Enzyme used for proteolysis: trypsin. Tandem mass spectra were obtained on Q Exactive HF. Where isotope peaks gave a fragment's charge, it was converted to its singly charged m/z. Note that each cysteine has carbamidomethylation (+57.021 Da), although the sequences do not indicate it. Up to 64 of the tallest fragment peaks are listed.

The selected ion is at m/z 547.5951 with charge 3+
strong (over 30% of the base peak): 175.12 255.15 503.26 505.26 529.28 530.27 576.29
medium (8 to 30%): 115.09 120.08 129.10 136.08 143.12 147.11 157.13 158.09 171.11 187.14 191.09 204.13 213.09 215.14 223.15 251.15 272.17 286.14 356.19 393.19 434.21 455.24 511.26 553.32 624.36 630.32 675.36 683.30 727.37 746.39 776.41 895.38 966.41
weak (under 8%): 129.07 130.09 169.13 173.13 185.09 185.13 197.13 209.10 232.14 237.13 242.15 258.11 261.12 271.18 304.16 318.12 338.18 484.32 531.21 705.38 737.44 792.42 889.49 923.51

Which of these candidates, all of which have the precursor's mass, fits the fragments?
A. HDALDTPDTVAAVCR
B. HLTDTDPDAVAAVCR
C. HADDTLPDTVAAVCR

Final answer: B, HLTDTDPDAVAAVCR.

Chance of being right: 99%
Peak assignments: 158.09 is y1-17, 175.12 is y1, 209.10 is y3-17^2, 223.15 is a2, 242.15 is int(AVA), 251.15 is b2, 286.14 is int(DAV), 318.12 is y2-17, 338.18 is y6^2, 434.21 is y3, 505.26 is y4, 576.29 is y5, 675.36 is y6, 683.30 is b6, 746.39 is y7, 895.38 is b8, 966.41 is b9